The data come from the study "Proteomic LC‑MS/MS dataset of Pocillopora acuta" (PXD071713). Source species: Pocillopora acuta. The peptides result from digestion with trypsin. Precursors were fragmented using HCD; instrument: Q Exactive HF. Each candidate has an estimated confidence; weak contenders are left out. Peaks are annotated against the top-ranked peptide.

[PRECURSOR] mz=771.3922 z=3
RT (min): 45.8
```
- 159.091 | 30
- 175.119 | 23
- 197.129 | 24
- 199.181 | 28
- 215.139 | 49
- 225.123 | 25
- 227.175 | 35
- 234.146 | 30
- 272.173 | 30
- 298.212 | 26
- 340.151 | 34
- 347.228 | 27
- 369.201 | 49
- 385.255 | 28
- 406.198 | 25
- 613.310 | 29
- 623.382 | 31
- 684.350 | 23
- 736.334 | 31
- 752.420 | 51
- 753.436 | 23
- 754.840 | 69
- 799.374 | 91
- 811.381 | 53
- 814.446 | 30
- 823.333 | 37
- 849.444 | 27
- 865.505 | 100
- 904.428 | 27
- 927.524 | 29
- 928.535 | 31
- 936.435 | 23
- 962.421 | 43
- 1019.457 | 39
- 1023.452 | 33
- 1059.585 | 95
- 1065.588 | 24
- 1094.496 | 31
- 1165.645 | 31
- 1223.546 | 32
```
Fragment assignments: 865.505 = y7; 799.374 = b8; 752.420 = y6; 962.421 = b9; 1019.457 = b10; 1165.645 = y10; 623.382 = y5; 234.146 = y2; 613.310 = b6; 347.228 = y3; 406.198 = int. IEY; 684.350 = b7
Possible peptides:
1. SGIHFAADYGQSNVIEYLLSK (0.50)
2. SGIHFAADYGQSNVIEYLISK (0.50)
Mass alone cannot separate the I and L versions.